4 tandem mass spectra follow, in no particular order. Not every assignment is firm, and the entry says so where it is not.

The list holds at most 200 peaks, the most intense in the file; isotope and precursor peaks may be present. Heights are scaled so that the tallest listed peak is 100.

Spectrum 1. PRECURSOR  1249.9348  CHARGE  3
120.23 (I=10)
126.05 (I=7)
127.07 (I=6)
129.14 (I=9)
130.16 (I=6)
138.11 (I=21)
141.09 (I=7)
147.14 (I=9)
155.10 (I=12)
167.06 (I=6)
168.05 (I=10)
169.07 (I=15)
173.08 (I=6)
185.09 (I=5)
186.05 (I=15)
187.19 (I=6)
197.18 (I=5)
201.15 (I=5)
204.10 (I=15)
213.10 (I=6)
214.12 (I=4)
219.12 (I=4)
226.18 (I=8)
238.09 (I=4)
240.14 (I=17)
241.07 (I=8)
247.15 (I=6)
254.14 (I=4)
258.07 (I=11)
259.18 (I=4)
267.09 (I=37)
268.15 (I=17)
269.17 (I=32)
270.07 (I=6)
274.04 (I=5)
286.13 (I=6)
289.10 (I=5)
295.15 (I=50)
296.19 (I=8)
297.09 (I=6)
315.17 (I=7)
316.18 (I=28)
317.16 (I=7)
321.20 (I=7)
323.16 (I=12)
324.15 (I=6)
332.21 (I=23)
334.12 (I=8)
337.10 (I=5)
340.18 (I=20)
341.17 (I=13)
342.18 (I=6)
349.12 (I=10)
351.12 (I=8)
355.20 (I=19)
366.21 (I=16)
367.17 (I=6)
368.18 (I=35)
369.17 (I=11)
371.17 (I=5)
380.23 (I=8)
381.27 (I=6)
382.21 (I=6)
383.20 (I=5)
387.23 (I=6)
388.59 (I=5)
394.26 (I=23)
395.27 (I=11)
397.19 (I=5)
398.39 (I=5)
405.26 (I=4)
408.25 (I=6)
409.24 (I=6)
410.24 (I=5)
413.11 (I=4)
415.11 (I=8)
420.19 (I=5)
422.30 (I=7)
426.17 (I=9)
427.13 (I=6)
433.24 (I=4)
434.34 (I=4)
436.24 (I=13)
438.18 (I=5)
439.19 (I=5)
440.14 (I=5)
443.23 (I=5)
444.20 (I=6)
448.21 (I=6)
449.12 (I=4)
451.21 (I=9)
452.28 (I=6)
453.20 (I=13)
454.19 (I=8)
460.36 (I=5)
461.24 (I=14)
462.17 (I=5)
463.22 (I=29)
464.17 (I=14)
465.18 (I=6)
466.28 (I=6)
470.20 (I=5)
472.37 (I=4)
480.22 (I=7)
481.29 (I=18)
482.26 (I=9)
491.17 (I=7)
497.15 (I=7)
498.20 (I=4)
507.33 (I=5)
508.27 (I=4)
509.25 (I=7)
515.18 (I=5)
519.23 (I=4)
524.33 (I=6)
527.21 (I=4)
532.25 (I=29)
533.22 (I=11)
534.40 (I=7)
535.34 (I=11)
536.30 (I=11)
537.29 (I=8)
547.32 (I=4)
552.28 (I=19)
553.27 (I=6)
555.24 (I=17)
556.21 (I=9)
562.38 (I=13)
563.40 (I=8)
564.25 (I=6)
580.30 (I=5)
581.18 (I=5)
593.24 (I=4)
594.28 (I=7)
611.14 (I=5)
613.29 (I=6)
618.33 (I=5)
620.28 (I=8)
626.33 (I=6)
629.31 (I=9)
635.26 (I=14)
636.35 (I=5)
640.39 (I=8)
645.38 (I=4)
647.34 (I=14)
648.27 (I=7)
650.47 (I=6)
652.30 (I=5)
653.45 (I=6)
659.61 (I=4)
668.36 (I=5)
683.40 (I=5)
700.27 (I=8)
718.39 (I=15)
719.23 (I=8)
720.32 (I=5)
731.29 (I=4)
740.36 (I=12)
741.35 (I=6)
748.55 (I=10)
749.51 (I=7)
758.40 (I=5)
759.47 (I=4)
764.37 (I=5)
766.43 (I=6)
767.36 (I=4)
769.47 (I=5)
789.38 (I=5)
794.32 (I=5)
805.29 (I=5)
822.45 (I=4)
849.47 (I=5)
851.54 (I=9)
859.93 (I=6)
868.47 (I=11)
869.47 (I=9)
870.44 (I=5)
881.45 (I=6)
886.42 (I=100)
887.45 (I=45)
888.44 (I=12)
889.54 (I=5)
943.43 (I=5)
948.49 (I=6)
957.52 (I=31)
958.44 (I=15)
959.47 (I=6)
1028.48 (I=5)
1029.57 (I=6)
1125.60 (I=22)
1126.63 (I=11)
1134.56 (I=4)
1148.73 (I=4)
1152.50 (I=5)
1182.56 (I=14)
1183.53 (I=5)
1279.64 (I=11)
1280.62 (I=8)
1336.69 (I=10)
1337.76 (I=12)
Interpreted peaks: no ion series assigned
Top candidate: unassigned
Neutral mass: 3746.783 Da

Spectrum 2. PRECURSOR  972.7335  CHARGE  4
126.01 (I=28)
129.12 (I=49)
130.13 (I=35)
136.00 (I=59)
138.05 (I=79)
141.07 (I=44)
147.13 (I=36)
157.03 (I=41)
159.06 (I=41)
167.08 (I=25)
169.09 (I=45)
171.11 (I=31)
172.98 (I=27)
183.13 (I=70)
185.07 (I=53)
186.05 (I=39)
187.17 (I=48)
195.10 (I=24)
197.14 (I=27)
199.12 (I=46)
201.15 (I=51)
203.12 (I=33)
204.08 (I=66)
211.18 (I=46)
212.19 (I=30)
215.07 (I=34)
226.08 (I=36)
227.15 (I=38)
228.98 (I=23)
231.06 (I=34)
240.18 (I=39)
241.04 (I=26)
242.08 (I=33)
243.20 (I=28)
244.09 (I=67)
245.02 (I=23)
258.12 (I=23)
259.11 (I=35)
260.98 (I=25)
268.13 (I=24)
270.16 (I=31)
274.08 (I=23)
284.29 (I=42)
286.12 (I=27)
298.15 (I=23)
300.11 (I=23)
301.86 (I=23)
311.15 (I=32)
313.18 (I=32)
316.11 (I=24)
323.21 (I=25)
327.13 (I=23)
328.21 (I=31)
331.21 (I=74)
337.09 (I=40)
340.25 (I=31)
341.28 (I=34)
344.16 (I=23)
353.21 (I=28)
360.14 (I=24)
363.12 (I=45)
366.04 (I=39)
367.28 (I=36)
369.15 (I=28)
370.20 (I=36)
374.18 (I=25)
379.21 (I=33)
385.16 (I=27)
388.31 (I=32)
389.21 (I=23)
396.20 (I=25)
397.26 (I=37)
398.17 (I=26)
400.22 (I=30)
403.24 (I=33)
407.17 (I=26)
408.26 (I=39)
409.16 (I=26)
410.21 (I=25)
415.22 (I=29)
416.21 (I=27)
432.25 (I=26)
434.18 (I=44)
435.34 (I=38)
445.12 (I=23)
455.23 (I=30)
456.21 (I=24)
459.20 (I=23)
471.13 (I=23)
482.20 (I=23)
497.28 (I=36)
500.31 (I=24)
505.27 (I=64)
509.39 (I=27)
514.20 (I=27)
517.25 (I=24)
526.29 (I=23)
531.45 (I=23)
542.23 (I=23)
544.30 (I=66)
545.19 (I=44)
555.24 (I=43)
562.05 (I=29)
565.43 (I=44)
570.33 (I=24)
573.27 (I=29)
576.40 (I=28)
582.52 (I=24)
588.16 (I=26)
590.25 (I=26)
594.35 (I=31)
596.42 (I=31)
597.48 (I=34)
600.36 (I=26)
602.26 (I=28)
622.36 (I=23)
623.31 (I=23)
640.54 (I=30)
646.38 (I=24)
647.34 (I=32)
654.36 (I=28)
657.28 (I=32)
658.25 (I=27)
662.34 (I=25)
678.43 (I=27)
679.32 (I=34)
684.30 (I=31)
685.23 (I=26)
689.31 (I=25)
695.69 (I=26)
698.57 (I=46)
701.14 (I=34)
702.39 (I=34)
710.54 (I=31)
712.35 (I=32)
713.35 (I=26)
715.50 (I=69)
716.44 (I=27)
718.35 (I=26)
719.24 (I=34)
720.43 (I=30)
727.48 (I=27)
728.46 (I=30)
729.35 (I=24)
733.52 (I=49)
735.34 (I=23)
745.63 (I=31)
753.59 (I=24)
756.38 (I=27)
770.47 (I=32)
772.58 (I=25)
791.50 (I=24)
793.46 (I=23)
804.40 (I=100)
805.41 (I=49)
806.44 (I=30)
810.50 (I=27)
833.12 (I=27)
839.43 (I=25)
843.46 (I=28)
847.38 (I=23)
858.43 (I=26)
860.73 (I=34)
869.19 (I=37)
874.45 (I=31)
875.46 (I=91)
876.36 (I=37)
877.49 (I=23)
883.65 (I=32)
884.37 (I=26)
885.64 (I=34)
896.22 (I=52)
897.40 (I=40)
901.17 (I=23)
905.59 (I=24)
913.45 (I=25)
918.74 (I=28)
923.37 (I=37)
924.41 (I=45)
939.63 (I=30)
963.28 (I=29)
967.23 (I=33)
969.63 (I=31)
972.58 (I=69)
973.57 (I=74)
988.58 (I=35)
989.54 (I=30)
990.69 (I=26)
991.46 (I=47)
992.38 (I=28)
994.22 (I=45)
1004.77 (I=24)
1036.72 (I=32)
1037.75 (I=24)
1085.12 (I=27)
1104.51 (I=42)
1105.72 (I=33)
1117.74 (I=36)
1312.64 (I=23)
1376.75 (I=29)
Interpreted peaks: no ion series assigned
Top candidate: no reliable match
Neutral mass: 3886.905 Da

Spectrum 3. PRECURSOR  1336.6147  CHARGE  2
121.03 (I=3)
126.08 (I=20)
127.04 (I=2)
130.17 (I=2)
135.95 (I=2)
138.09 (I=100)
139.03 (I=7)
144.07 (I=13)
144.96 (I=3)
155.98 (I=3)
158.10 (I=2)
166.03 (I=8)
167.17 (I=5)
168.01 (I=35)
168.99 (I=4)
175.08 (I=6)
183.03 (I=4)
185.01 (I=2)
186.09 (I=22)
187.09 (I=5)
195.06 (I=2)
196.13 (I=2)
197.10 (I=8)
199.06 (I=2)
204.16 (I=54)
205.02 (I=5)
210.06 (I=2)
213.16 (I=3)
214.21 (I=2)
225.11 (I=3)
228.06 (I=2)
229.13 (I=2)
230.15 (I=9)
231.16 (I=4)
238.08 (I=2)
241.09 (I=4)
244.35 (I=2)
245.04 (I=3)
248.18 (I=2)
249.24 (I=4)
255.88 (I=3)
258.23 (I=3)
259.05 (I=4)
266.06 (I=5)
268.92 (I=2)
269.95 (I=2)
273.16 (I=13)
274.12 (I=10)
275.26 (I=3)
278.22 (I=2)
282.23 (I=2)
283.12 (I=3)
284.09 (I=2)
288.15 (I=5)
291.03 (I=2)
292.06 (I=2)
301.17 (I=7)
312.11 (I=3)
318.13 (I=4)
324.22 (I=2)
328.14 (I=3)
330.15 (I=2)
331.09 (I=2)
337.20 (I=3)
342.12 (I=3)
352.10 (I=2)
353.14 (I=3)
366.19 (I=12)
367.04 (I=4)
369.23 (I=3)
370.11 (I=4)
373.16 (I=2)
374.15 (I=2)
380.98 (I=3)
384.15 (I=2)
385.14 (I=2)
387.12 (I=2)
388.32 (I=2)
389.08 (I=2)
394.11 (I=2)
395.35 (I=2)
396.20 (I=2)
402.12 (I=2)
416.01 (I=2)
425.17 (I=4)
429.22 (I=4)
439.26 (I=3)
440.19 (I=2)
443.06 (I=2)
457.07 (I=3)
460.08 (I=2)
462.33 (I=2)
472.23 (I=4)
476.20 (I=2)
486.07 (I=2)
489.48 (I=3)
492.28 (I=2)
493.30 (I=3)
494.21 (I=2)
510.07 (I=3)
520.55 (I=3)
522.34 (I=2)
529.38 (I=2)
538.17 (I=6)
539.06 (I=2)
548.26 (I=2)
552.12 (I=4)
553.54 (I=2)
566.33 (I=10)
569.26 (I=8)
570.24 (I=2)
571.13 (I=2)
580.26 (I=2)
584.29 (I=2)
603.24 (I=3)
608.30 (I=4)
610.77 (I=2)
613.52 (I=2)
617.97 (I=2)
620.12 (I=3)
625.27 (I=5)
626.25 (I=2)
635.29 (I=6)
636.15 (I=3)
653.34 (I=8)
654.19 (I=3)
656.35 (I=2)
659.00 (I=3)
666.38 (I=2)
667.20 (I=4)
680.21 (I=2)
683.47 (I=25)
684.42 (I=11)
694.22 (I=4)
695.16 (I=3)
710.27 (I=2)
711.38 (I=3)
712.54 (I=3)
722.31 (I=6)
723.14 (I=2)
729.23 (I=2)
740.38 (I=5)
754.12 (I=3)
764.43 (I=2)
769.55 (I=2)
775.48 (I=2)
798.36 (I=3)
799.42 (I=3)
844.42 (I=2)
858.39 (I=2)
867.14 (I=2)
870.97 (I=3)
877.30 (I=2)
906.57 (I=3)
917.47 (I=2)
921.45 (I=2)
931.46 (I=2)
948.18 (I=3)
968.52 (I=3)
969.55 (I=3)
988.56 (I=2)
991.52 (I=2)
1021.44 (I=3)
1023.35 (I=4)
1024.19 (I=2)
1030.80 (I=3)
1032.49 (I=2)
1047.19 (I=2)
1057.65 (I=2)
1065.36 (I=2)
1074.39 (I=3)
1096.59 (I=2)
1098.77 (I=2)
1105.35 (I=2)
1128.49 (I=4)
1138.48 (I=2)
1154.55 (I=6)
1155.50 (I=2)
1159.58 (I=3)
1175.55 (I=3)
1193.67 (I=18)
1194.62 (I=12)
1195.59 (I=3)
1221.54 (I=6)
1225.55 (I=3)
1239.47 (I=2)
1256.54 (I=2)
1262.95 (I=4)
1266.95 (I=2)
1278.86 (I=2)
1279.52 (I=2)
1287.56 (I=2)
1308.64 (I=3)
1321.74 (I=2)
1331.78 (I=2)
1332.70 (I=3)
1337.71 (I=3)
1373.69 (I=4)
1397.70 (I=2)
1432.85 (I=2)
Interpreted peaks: 175.08 is y1 +R, 288.15 is y2 +L, 569.26 is y5 +PAL, 683.47 is y6 +N, 968.52 is y9 +GLD, 1096.59 is y10 +Q, 1193.67 is y11 +P, 230.15 is b2 +TQ, 301.17 is b3 +A, 429.22 is b4 +Q, 566.33 is b5 +H, 653.34 is b6 +S, 740.38 is b7 +S, 1154.55 is b11, 1225.55 is b12 +A, 158.10 is y1-NH3, 666.38 is y6-NH3, 213.16 is b2-NH3, 283.12 is b3-H2O, 548.26 is b5-H2O, 635.29 is b6-H2O, 722.31 is b7-H2O, 273.16 is a3, 570.24 is y5 13C, 636.15 is b6-H2O 13C, 654.19 is b6 13C, 684.42 is y6 13C, 723.14 is b7-H2O 13C, 1155.50 is b11 13C, 1194.62 is y11 13C
Top candidate: TQAQHSSPGEMASS[Phospho]PQGLDNPALLR (0.80); else TQAQHSSPGEMAS[Phospho]SPQGLDNPALLR (0.20)
The site of the modification is ambiguous.
Protein: Protein DDI1 homolog 2 (Ddi2, A2ADY9) | Neutral mass: 2671.215 Da

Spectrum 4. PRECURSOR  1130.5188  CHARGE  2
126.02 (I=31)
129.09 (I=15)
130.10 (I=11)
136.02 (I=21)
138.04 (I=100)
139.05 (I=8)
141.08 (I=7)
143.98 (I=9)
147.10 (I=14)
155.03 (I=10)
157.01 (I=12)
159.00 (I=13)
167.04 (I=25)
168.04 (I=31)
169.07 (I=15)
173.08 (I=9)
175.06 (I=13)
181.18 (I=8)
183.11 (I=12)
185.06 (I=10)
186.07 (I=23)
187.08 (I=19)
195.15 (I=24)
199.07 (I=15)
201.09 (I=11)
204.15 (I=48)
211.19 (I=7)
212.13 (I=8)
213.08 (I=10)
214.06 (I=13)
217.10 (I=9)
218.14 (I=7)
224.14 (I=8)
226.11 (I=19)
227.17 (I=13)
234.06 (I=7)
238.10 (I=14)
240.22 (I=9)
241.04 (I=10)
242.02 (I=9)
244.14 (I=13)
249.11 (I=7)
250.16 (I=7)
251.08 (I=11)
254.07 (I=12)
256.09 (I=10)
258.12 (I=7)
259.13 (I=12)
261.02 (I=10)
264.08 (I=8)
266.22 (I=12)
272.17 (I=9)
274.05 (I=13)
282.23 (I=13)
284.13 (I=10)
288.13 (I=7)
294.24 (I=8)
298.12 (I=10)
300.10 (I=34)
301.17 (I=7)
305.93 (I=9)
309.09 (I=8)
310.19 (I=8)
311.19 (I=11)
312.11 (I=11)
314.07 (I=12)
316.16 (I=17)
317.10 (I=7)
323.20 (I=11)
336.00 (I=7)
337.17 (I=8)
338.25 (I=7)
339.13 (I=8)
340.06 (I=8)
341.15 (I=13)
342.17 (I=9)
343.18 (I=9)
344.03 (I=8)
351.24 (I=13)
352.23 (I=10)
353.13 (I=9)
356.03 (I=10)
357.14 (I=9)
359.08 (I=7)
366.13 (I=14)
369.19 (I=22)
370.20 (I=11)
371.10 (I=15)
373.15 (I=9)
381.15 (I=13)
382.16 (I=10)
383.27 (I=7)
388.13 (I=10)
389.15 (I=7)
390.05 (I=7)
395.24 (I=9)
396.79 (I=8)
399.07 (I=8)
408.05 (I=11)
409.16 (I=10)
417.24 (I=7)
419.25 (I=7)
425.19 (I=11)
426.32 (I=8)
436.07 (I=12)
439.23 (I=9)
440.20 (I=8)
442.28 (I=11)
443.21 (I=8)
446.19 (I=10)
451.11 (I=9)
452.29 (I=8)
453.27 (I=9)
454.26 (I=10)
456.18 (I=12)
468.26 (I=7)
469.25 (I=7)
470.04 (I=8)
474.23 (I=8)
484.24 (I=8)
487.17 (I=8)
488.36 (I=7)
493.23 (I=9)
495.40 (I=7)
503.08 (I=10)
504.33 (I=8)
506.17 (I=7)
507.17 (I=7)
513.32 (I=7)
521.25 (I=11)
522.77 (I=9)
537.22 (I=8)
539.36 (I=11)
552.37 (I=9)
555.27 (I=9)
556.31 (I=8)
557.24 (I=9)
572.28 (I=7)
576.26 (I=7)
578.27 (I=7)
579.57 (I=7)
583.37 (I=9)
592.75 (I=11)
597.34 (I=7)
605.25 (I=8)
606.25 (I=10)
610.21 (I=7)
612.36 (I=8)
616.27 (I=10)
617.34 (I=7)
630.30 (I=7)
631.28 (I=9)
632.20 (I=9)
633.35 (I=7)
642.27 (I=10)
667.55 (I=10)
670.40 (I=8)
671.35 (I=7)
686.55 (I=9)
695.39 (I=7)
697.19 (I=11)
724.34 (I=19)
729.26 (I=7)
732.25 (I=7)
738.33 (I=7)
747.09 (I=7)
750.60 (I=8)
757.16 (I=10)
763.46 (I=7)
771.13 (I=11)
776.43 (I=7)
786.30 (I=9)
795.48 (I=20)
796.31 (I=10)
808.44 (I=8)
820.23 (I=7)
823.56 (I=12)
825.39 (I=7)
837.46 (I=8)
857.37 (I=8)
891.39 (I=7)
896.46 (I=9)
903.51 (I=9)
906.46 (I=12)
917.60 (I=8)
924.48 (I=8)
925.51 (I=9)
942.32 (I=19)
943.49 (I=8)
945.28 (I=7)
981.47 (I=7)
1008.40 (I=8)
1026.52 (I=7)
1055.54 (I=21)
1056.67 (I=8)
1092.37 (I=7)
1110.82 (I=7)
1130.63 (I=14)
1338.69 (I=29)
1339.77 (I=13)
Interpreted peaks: no ion series assigned
Top candidate: unidentified
Neutral mass: 2259.023 Da

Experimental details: Origin (species): Mus musculus. Instrument used: Orbitrap Fusion Lumos. Fragment masses are of low resolution, good to about 0.5 m/z.